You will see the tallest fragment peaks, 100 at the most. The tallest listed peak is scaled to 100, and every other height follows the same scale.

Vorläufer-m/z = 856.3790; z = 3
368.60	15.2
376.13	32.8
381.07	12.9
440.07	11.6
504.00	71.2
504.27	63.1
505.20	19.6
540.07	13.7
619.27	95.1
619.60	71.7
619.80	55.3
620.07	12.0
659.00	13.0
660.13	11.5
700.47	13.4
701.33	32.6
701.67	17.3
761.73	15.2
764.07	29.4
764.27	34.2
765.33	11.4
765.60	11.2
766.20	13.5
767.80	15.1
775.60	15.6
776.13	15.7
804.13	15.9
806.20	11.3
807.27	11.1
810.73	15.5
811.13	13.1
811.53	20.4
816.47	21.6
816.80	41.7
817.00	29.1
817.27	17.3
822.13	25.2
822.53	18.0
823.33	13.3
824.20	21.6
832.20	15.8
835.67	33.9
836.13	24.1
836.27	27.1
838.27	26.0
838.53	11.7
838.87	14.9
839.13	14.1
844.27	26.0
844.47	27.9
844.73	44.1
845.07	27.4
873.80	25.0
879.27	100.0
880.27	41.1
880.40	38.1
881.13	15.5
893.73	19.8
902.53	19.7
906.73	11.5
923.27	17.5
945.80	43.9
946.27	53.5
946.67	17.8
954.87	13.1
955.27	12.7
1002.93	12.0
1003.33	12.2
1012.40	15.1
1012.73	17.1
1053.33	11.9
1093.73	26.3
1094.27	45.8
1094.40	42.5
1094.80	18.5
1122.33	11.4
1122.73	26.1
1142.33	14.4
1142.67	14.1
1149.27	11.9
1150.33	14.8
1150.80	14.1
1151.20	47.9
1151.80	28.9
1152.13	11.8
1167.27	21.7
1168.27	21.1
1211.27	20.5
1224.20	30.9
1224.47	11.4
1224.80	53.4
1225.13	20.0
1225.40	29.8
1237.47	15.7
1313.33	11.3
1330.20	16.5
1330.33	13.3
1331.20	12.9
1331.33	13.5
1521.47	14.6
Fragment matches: y4 381.07, y6 +DY 659.00, y7 +Y 822.13, y8 +T 923.27, y10 +DE 1167.27, y11 +Y 1330.20, b1 +(tmtpro)-A 376.13, b2 +Q 504.00, b4 +PY 764.27, b5 +D 879.27, b8 +PNF 1237.47, b9²⁺ +Y 701.33, b13²⁺ 954.87, b14²⁺ +D 1012.40, b15²⁺ +Y 1094.27, b16²⁺ +G 1122.33, b17²⁺ +G 1151.20, b18²⁺ +F 1224.80, y7-H2O 804.13, b13-H2O²⁺ 945.80, b4 13C 765.33, b5 13C 880.27
Possible identities:
#1 (tmtpro)-AQPYDPNFYDETYDYGGFT, probability 0.90
Mods: a TMTpro tag on the N-terminus | Formula: C113[13C]7H156N22[15N]2O39 | Theoretical neutral mass: 2566.1137 Da | Precursor mass error: +0.6 ppm | Share of listed intensity explained: 29% | Protein match: Heterogeneous nuclear ribonucleoprotein K (HNRNPK, P61978) | Species: Homo sapiens | Neutral mass: 2566.115 Da | Order taken from the database: P3-Y4, P6-F8, D10-E11

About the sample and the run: Organism(s): Homo sapiens. The sample: material: pluripotent stem cell chromatin; extract: anti-PCGF3+5 chromatin immunoprecipitation (RIME). Cleavage enzyme: trypsin. For these measurements the instrument was Orbitrap Fusion Lumos and fragmentation was done by CID. Low-resolution MS/MS; allow 0.5 m/z on fragment masses.